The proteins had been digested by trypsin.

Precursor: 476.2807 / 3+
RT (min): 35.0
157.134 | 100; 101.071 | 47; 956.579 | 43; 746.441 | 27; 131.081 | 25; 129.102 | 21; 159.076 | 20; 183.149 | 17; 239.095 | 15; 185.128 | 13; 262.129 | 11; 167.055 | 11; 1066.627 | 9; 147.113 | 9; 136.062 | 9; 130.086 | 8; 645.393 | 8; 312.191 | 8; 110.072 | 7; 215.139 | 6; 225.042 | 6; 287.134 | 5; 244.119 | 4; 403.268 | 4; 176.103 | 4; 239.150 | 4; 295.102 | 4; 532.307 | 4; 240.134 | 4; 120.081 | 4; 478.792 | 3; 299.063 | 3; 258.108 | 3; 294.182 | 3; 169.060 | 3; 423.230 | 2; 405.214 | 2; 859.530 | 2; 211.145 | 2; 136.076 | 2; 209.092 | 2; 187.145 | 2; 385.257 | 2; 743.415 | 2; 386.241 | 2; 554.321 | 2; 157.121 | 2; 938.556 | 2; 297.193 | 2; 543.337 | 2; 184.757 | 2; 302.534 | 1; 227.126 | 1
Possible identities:
  AISAQPITLEQKK, 99%
Modifications: none; Monoisotopic mass: 1425.8191 Da; Share of listed intensity explained: 78%; Bonds covered: 8 of 12; Measured neutral mass: 1425.820 Da; Order not fixed by the main ion series: A1-I2, S3-Q5, Q11-K12
Fragment matches:
mz,ion
157.13,a2
101.07,Imm-Q
956.58,y8
746.44,y6
131.08,internal SA-CO
129.10,y1-H2O
159.08,internal SA
183.15,internal PI-CO
185.13,b2
1066.63,y9-H2O
147.11,y1
130.09,y1-NH3
645.39,y5
312.19,internal PIT
215.14,internal IT
287.13,internal SAQ
403.27,y3
532.31,y4
478.79,y8^2+
258.11,internal EQ
294.18,internal PIT-H2O
859.53,y7
211.15,internal PI
187.15,internal IT-CO
385.26,y3-H2O
386.24,y3-NH3
554.32,internal PITLE
938.56,y8-H2O